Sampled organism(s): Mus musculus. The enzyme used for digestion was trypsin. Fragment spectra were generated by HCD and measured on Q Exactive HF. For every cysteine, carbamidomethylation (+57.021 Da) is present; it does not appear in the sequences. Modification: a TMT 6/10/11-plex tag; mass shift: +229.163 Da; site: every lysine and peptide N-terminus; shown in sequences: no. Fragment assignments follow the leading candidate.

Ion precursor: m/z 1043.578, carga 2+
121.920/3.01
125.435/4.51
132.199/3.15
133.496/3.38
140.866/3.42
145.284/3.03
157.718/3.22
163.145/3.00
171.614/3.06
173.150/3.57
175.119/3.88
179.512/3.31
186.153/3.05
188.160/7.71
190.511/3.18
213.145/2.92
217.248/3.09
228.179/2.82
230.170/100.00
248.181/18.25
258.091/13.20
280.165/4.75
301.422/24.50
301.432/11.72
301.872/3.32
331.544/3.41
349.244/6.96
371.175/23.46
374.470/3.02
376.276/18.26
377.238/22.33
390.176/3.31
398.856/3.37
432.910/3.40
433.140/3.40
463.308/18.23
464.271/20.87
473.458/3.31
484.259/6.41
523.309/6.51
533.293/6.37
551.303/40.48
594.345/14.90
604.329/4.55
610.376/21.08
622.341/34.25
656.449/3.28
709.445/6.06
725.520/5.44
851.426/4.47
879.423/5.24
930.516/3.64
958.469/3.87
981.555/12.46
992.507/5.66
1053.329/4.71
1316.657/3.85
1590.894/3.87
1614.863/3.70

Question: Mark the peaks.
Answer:
mz,ion
376.28,y1+
463.31,y2+
610.38,y3+
709.45,y4+
981.56,y7+
377.24,b1+
464.27,b2+
551.30,b3+
622.34,b4+
879.42,b6+
992.51,b7+
533.29,b3-H2O+
604.33,b4-H2O+
349.24,a1+
523.31,a3+
594.35,a4+
851.43,a6+
258.09,PC internal
371.18,PCL internal
484.26,PCLL internal
230.17,cleaved tag

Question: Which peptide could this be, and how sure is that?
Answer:
1. FSSAPCLLGSQVFSK (confidence 99%)

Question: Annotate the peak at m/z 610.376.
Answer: m/z 610.376: y3+, the last 3 residues (FSK), charge 1+.

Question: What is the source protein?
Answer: E3 ubiquitin-protein ligase TRIM35 (Trim35, Q8C006), residues 339 to 353.

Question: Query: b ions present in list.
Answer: b1, b2, b3, b4, b6 and b7.

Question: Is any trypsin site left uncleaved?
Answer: No missed cleavages.